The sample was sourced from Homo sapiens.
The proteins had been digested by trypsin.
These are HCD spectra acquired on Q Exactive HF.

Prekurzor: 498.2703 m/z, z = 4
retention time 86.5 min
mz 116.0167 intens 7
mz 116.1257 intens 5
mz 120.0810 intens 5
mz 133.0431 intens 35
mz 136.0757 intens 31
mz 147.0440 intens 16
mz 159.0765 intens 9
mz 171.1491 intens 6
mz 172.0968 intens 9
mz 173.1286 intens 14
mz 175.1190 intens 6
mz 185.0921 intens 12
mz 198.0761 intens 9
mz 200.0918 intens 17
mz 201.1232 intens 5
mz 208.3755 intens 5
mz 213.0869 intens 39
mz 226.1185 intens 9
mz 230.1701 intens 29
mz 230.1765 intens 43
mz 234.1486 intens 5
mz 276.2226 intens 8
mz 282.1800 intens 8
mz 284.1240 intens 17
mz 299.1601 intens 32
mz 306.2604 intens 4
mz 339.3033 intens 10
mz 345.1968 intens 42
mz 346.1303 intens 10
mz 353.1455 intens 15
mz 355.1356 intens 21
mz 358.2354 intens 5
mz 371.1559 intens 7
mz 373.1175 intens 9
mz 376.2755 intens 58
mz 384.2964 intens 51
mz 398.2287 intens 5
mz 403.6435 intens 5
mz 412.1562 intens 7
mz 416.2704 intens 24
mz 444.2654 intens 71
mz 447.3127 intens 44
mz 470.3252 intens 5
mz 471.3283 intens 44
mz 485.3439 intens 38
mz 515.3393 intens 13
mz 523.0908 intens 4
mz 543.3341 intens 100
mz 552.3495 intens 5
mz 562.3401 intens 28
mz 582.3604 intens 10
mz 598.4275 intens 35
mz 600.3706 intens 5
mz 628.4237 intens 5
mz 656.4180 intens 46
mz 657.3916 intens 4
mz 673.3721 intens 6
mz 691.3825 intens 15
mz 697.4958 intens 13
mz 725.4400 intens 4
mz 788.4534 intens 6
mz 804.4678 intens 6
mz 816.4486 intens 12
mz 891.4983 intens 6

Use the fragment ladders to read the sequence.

Neutral mass 1989.052 Da (precursor m/z 498.2703, 4+).

y series (read from the C-terminus; start 19.018, water plus a proton):
y1 376.2755: +357.2577 = K(+229.16)
y2 447.3127: +71.0372 = A
y3 562.3401: +115.0274 = D
y4 691.3825: +129.0424 = E
y5 804.4678: +113.0853 = L/I
y6 891.4983: +87.0305 = S
Last y ion to whole peptide (MH+): 1098.56 = a gap, left open

b ladder (N-terminus first), start = proton (1.007):
b1 345.1968: +344.1895 = D with the terminal +229.16
b2 444.2654: +99.0686 = V
b3 543.3341: +99.0687 = V
b4 656.4180: +113.0839 = L/I
b5 816.4486: +160.0306 = C(+57.02)

Between the cleavages of b 816.4486 and y 891.4983, by the precursor mass: 283.12 = tentatively P + W, order unknown

What the steps support is (tmt)-DVVLC(cam)[gap 283.12]SLEDAK(tmt); they leave the rest open. Leu and Ile weigh the same, so both are written L.

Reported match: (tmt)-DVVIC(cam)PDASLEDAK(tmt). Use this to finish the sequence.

283.12 = PDA (calculated 283.117)
Peptide mass: 1989.049 Da (calculated).

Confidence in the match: 0.99
Assigned peaks: [(133.04, "imm. C(cam)"), (230.17, "cleaved tag"), (284.12, "internal-PDA"), (345.20, "b1"), (371.16, "internal-PDAS"), (373.12, "internal-C(cam)PD"), (376.28, "y1"), (416.27, "a2"), (444.27, "b2"), (447.31, "y2"), (515.34, "a3"), (543.33, "b3"), (562.34, "y3"), (628.42, "a4"), (656.42, "b4"), (673.37, "y4-H2O"), (691.38, "y4"), (788.45, "a5"), (804.47, "y5"), (816.45, "b5"), (891.50, "y6")]